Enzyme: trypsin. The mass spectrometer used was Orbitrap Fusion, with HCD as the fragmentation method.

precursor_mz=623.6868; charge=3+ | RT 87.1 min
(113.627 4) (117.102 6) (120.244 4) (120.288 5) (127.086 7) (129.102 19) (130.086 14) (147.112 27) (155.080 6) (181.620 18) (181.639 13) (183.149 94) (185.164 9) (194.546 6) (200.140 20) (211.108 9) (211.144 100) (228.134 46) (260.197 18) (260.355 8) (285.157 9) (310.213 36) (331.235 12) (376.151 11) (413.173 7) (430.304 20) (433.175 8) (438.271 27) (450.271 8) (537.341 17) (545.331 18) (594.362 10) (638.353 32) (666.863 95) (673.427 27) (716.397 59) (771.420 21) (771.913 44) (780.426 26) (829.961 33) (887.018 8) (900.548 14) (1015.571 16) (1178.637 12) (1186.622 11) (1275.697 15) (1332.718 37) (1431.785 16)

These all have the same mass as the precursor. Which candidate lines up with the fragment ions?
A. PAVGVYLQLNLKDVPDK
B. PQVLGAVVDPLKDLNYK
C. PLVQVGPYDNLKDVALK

Option C, PLVQVGPYDNLKDVALK.

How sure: near certain, 99%
Fragment annotation:
- internal GP-CO, 127.09
- y1-H2O, 129.10
- y1-NH3, 130.09
- y1, 147.11
- internal GP, 155.08
- a2, 183.15
- internal VQ-CO, 200.14
- b2, 211.14
- internal VQ, 228.13
- y2, 260.20
- internal QVG, 285.16
- b3, 310.21
- y3, 331.24
- internal PYD, 376.15
- y4, 430.30
- internal GPYD, 433.18
- b4, 438.27
- b5, 537.34
- y5, 545.33
- b6, 594.36
- y11²⁺, 638.35
- y12²⁺, 666.86
- y6, 673.43
- y13²⁺, 716.40
- y14-H2O²⁺, 771.42
- y14-NH3²⁺, 771.91
- y14²⁺, 780.43
- y15²⁺, 829.96
- y8, 900.55
- y9, 1015.57
- y10, 1178.64
- y11, 1275.70
- y12, 1332.72
- y13, 1431.79